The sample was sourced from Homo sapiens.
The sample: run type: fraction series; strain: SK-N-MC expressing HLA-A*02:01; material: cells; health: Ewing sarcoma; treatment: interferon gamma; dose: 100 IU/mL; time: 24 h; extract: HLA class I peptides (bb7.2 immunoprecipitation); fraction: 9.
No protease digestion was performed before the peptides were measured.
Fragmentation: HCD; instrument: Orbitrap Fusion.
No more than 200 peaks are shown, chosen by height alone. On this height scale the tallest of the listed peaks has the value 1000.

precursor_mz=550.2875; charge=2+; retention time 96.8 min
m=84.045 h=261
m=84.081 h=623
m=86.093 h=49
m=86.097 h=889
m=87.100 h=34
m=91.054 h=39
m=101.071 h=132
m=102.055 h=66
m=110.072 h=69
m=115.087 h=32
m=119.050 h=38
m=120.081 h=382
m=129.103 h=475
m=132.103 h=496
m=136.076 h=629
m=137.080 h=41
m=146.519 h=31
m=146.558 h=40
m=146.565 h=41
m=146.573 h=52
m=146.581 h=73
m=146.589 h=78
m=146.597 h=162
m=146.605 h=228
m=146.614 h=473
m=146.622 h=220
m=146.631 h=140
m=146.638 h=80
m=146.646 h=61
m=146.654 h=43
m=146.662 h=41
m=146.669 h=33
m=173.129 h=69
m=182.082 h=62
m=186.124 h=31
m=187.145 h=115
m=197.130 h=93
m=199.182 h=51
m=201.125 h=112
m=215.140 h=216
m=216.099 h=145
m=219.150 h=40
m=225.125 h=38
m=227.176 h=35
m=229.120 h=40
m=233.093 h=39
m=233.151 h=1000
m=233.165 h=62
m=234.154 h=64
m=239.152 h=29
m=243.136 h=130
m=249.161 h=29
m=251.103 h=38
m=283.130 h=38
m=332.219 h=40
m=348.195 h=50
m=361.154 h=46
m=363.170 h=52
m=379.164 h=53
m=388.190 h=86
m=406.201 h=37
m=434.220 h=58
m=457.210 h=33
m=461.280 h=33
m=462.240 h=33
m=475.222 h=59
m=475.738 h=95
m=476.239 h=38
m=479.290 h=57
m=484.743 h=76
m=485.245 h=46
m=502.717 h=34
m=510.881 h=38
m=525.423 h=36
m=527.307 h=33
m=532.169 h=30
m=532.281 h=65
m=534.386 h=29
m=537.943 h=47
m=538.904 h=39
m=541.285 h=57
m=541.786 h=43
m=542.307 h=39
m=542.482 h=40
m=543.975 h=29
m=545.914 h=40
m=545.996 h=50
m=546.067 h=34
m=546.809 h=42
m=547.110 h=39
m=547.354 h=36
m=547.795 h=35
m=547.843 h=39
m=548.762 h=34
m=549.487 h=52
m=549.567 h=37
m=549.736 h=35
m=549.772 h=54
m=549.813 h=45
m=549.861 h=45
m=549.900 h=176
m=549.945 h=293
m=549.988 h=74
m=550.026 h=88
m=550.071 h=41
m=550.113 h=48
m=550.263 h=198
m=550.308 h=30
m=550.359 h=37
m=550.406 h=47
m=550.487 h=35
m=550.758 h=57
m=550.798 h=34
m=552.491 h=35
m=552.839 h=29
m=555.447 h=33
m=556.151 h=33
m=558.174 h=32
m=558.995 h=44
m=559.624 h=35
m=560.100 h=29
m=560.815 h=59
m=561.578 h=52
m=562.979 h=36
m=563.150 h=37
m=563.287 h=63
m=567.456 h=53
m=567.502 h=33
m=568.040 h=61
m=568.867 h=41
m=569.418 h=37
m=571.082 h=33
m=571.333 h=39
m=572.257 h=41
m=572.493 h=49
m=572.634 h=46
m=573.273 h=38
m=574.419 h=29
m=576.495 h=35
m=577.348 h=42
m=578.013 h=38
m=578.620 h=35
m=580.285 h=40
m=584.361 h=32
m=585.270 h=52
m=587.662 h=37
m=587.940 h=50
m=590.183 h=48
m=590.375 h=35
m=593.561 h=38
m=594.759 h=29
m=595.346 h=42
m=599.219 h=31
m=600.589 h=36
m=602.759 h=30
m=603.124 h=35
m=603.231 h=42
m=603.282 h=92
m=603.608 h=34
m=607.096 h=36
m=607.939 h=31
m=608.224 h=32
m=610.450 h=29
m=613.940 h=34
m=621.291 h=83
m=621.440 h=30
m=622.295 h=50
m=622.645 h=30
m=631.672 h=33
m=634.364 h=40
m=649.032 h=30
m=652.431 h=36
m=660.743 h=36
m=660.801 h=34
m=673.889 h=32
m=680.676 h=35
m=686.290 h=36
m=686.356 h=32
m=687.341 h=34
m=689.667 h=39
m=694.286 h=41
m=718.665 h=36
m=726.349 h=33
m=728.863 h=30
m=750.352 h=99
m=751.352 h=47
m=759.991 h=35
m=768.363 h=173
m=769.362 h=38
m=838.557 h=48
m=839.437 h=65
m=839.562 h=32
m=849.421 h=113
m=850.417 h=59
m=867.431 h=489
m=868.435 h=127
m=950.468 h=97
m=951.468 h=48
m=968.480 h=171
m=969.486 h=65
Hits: {"ELYSQFVTL": "secure"}
PTMs: none
Calculated monoisotopic mass: 1098.5597 Da
Mass error: +0.7 ppm
Bond coverage: 6 of 8
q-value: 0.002
Protein: D-aminoacyl-tRNA deacylase 2 (DTD2, Q96FN9)
Residues whose order the peaks leave open: E1-L2, S4-Q5
Explained peaks:
mz,ion
84.045,imm E-H2O
86.097,imm L/I
87.100,imm L/I 13C
101.071,imm Q
102.055,a1
120.081,imm F
132.103,y1
136.076,imm Y
137.080,imm Y 13C
173.129,int(VT-CO)
201.125,int(VT)
215.140,a2
216.099,int(SQ)
225.125,b2-H2O
233.093,int(YS-H2O)
233.151,y2
234.154,y2 13C
243.136,b2
251.103,int(YS)
332.219,y3
348.195,int(FVT)
361.154,int(YSQ-H2O)
363.170,int(SQF)
379.164,int(YSQ)
388.190,b3-H2O
406.201,b3
461.280,y4-H2O
462.240,int(SQFV)
475.222,b4-H2O
479.290,y4
541.285,parent-H2O++
541.786,parent-H2O++ 13C
603.282,b5-H2O
621.291,b5
622.295,b5 13C
750.352,b6-H2O
751.352,b6-H2O 13C
768.363,b6
769.362,b6 13C
839.437,y7-H2O
849.421,b7-H2O
850.417,b7-H2O 13C
867.431,b7
868.435,b7 13C
950.468,b8-H2O
951.468,b8-H2O 13C
968.480,b8
969.486,b8 13C